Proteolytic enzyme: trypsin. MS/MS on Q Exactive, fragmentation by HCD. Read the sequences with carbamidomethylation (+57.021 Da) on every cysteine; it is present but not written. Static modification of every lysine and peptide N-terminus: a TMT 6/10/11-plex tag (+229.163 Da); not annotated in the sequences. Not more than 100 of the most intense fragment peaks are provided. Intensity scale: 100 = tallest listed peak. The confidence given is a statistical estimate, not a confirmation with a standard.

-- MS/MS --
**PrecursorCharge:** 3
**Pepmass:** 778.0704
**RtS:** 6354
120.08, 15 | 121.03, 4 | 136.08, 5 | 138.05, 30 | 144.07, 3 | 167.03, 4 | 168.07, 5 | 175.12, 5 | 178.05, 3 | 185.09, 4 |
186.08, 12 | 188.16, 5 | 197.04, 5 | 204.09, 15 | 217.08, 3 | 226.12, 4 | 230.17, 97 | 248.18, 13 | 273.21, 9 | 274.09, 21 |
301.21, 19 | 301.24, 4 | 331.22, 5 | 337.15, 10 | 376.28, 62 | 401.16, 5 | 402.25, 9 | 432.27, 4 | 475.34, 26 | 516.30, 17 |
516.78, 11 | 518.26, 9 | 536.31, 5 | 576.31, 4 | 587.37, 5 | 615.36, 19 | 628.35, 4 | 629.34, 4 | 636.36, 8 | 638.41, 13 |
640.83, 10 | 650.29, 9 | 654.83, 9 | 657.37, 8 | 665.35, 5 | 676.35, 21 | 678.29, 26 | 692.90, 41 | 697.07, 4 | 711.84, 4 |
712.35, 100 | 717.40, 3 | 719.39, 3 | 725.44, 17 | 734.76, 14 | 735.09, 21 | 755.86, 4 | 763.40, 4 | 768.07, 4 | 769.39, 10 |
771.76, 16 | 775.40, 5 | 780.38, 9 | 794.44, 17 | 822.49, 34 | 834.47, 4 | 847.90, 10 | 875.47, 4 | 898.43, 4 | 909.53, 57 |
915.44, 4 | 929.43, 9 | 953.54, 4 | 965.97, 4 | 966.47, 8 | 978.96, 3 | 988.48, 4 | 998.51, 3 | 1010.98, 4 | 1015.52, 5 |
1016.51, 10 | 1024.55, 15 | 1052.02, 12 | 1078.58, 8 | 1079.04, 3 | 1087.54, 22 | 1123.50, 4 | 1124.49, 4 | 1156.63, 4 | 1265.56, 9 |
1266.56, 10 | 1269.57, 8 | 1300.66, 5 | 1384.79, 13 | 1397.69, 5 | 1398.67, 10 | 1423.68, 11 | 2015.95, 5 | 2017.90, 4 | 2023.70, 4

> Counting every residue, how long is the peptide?
Its length is 16 residues.

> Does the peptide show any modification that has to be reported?
Nope.

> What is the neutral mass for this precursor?
Applying (m/z − 1.00728) × 3 yields 2331.189 Da.

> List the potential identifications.
ATNVCTRFEDSPSYVK
Probability: 99%

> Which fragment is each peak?
120.08 is Imm-F; 136.08 is Imm-Y; 185.09 is int. SP; 230.17 is cleaved tag; 273.21 is a1; 301.21 is b1; 376.28 is y1; 402.25 is b2; 475.34 is y2; 516.30 is b3; 516.78 is b7++; 587.37 is a4; 615.36 is b4; 638.41 is y3; 654.83 is b9++; 712.35 is b10++; 725.44 is y4; 755.86 is b11++; 775.40 is b5; 822.49 is y5; 847.90 is b13++; 909.53 is y6; 929.43 is b14++; 965.97 is y14++; 966.47 is y14++ 13C; 978.96 is b15++; 1015.52 is b7-NH3; 1016.51 is y15++; 1024.55 is y7; 1300.66 is y9; 1423.68 is b10

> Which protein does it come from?
SWI/SNF-related matrix-associated actin-dependent regulator of chromatin subfamily A member 5 (SMARCA5, O60264), residues 161 to 176.